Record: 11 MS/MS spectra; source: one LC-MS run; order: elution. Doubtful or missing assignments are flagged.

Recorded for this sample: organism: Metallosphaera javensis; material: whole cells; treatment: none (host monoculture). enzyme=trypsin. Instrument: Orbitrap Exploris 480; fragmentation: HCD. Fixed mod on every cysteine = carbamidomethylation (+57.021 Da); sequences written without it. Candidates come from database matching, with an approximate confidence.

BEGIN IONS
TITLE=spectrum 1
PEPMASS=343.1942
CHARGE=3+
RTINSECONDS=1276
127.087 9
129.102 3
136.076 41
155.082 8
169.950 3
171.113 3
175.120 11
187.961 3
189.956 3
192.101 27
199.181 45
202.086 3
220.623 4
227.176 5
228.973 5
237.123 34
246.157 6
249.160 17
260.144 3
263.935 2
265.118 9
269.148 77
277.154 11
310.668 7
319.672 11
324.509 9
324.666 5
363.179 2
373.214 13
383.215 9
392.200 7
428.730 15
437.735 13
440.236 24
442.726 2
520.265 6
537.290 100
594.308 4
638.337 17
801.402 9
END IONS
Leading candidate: IIYTPGHAR
ID confidence: 99%
Fragment matches:
127.087 → internal PG-CO
136.076 → Y immonium
155.082 → internal PG
175.120 → y1
199.181 → a2
220.623 → y4 2+
227.176 → b2
237.123 → internal YT-CO
246.157 → y2
249.160 → internal IY-CO
265.118 → internal YT
269.148 → y5 2+
277.154 → internal IY
310.668 → y6-H2O 2+
319.672 → y6 2+
363.179 → internal PGHA
383.215 → y3
392.200 → y7-H2O 2+
440.236 → y4
520.265 → y5-NH3
537.290 → y5
638.337 → y6
801.402 → y7

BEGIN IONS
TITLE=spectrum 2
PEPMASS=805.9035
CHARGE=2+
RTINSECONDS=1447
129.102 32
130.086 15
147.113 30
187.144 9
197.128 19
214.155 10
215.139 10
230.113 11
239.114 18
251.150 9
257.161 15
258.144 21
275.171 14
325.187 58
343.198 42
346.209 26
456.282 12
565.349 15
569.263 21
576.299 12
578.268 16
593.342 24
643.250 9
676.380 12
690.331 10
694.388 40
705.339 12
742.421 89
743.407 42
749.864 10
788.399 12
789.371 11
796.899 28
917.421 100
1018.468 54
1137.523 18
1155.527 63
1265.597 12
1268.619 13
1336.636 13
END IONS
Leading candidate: LTQIHTPDETEAQK
ID confidence: 99%
Fragment matches:
129.102 → y1-H2O
130.086 → y1-NH3
147.113 → y1
187.144 → a2
197.128 → b2-H2O
215.139 → b2
230.113 → internal TQ
239.114 → internal HT
251.150 → internal IH
257.161 → y2-H2O
258.144 → y2-NH3
275.171 → y2
325.187 → b3-H2O
343.198 → b3
346.209 → y3
456.282 → b4
565.349 → a5
569.263 → y10-H2O 2+
576.299 → y5
578.268 → y10 2+
593.342 → b5
676.380 → b6-H2O
690.331 → y12-NH3 2+
694.388 → b6
705.339 → y6
796.899 → precursor-H2O 2+
917.421 → y8
1018.468 → y9
1137.523 → y10-H2O
1155.527 → y10
1265.597 → b11
1268.619 → y11
1336.636 → b12

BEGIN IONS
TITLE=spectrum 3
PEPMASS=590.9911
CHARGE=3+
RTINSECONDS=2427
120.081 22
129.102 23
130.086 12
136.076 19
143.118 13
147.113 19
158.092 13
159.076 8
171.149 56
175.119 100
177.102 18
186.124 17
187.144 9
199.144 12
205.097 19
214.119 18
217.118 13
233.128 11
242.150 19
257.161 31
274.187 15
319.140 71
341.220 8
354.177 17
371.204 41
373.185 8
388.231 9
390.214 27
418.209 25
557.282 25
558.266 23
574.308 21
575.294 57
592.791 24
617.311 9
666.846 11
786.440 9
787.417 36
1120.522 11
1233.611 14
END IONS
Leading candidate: VVGALVIVDREEGASEK
ID confidence: 60%
Close rivals: another sequence or form 40%
Fragment matches:
129.102 → y1-H2O
130.086 → y1-NH3
147.113 → y1
171.149 → a2
199.144 → b2

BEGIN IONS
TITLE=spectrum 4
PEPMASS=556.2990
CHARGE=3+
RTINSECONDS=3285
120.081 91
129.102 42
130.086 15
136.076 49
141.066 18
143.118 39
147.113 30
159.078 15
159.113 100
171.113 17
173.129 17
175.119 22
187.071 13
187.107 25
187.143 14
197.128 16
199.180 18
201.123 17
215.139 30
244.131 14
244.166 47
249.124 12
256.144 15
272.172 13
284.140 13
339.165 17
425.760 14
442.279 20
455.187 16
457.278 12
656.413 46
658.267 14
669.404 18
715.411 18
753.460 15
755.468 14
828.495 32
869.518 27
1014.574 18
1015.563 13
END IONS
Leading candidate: SVGIIDVDFHGPSVPK
ID confidence: 90%
Fragment matches:
120.081 → F immonium
129.102 → y1-H2O
130.086 → y1-NH3
147.113 → y1
159.113 → a2
187.107 → b2
244.131 → b3
244.166 → y2

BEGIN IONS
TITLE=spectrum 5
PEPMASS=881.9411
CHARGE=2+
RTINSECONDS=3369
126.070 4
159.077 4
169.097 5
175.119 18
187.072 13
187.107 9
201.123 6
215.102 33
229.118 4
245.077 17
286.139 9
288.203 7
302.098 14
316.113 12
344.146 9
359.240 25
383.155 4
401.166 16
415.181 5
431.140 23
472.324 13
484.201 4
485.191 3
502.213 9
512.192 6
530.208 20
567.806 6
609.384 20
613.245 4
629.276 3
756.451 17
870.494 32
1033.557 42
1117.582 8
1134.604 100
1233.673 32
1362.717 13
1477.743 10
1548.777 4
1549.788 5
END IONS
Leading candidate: VDADEVTYNFHIALR
ID confidence: 90%
Close rivals: VDADEVTYNFHIAIR 10%
The I/L forms fit the peaks equally well.
Fragment matches for the leading candidate:
159.077 → internal DA-CO
175.119 → y1
187.072 → internal DA
187.107 → a2
201.123 → internal VT
215.102 → b2
229.118 → internal EV
245.077 → internal DE
286.139 → b3
288.203 → y2
302.098 → internal DAD
316.113 → internal ADE
344.146 → internal DEV
359.240 → y3
383.155 → b4-H2O
401.166 → b4
415.181 → internal ADEV
431.140 → internal DADE
472.324 → y4
502.213 → a5
530.208 → b5
567.806 → y9 2+
609.384 → y5
629.276 → b6
756.451 → y6
870.494 → y7
1033.557 → y8
1117.582 → y9-NH3
1134.604 → y9
1233.673 → y10
1362.717 → y11
1477.743 → y12
1548.777 → y13
1549.788 → y13 isotope

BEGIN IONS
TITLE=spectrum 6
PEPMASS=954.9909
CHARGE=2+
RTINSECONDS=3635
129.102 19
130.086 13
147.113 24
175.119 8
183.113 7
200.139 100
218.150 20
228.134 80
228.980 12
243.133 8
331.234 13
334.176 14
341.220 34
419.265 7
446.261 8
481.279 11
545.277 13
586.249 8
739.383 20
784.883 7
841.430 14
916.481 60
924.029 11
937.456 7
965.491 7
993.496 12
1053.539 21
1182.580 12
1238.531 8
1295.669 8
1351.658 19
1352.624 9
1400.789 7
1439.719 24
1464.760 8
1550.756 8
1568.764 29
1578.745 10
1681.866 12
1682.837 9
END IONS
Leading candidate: NLIEGSLEHPELMDLAK
ID confidence: 99%
Fragment matches:
129.102 → y1-H2O
130.086 → y1-NH3
147.113 → y1
200.139 → a2
218.150 → y2
228.134 → b2
243.133 → internal IE
331.234 → y3
341.220 → b3
446.261 → y4
784.883 → y14 2+
841.430 → y15 2+
916.481 → y8
993.496 → b9
1053.539 → y9
1182.580 → y10
1295.669 → y11
1439.719 → y13
1550.756 → y14-H2O
1568.764 → y14
1578.745 → b14

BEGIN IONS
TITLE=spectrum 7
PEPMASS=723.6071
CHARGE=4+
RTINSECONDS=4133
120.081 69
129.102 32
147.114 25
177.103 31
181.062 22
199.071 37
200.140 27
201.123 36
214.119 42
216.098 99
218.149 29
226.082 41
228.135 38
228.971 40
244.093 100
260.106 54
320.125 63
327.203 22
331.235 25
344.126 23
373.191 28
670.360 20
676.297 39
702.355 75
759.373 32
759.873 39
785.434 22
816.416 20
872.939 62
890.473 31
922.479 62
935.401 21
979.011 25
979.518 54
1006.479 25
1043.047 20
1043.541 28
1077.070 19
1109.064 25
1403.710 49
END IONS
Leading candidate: NEGFDVMQIINLNPYDKDHAM(+15.99)VLAK
ID confidence: 90%
Fragment matches:
120.081 → F immonium
129.102 → y1-H2O
147.114 → y1
200.140 → y2-H2O
201.123 → y2-NH3
216.098 → a2
218.149 → y2
226.082 → b2-H2O
228.135 → internal IN
244.093 → b2
260.106 → internal MQ
320.125 → internal GFD
331.235 → y3
373.191 → internal MQI
670.360 → y12-CH4SO 2+
702.355 → y12 2+
759.373 → y13 2+
759.873 → y13 2+ isotope
785.434 → y7
872.939 → y15 2+
1403.710 → y12

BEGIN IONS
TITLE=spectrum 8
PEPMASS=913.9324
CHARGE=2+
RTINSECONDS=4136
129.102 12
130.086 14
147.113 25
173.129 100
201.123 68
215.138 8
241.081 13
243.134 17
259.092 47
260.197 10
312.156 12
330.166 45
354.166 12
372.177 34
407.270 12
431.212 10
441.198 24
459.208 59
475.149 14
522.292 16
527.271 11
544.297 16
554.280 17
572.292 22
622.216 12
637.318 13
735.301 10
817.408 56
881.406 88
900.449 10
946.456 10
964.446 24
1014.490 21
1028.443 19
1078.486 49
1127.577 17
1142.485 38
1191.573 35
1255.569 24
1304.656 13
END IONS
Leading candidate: SLEELLNM(+15.99)PM(+15.99)DDFIK
ID confidence: 99%
Fragment matches:
129.102 → y1-H2O
130.086 → y1-NH3
147.113 → y1
173.129 → a2
201.123 → b2
215.138 → internal LE-CO
241.081 → internal EE-H2O
243.134 → internal LE
259.092 → internal EE
260.197 → y2
312.156 → b3-H2O
330.166 → b3
354.166 → internal LEE-H2O
372.177 → internal LEE
431.212 → a4
441.198 → b4-H2O
459.208 → b4
475.149 → internal PM(+15.99)DD
522.292 → y4
544.297 → a5
554.280 → b5-H2O
572.292 → b5
622.216 → internal PM(+15.99)DDF
637.318 → y5
735.301 → internal PM(+15.99)DDFI
817.408 → y7-CH4SO
881.406 → y7
946.456 → b8
964.446 → y8-CH4SO
1028.443 → y8
1078.486 → y9-CH4SO
1142.485 → y9
1191.573 → y10-CH4SO
1255.569 → y10
1304.656 → y11-CH4SO

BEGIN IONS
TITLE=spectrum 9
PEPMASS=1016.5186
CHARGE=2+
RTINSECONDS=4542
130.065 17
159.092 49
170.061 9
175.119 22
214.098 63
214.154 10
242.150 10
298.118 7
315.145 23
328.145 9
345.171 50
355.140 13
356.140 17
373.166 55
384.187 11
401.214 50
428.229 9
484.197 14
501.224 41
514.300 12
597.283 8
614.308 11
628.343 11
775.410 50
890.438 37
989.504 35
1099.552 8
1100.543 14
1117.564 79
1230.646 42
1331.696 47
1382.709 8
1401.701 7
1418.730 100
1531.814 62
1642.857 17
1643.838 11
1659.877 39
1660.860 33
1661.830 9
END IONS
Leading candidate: WWQLSTIQVDFNLPER
ID confidence: 99%
Fragment matches:
159.092 → W immonium
175.119 → y1
214.154 → internal QL-CO
242.150 → internal QL
315.145 → internal WQ
345.171 → a2
373.166 → b2
384.187 → y3-NH3
401.214 → y3
428.229 → internal WQL
484.197 → b3-NH3
501.224 → b3
514.300 → y4
597.283 → b4-NH3
614.308 → b4
628.343 → y5
775.410 → y6
890.438 → y7
989.504 → y8
1099.552 → y9-H2O
1100.543 → y9-NH3
1117.564 → y9
1230.646 → y10
1331.696 → y11
1401.701 → y12-NH3
1418.730 → y12
1531.814 → y13
1642.857 → y14-NH3
1659.877 → y14

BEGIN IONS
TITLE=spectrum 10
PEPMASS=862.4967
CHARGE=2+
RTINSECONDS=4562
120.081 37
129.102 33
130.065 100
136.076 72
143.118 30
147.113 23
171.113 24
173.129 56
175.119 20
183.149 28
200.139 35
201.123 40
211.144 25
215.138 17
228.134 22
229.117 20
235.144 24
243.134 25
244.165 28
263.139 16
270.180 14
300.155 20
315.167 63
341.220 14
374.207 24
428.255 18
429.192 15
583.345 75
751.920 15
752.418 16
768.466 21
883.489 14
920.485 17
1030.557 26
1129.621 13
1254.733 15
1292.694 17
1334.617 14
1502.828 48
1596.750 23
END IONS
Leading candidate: GLVEAGSDILEIGLLPK
ID confidence: 90%
Fragment matches:
129.102 → y1-H2O
143.118 → a2
147.113 → y1
171.113 → b2
244.165 → y2
270.180 → b3
1254.733 → y12

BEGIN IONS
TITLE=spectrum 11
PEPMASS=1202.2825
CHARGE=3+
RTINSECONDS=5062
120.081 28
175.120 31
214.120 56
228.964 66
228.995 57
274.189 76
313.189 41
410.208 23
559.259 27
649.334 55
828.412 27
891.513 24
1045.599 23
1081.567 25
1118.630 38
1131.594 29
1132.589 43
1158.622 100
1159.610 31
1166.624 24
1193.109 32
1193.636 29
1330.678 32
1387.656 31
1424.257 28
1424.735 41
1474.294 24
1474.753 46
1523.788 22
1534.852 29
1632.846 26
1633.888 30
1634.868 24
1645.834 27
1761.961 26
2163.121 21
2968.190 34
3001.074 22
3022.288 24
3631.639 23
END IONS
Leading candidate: GGVVMDVTSVEQAGIAEEAGAVSVMVLDKLPYDVR
ID confidence: 90%
Fragment matches:
175.120 → y1
214.120 → b3
274.189 → y2
313.189 → b4
559.259 → b6
649.334 → y5
1081.567 → y20 2+
1118.630 → y9
1166.624 → y22 2+
1193.636 → y23-NH3 2+
1330.678 → y25 2+
1523.788 → y29 2+
1534.852 → y13
1633.888 → y14
1761.961 → y16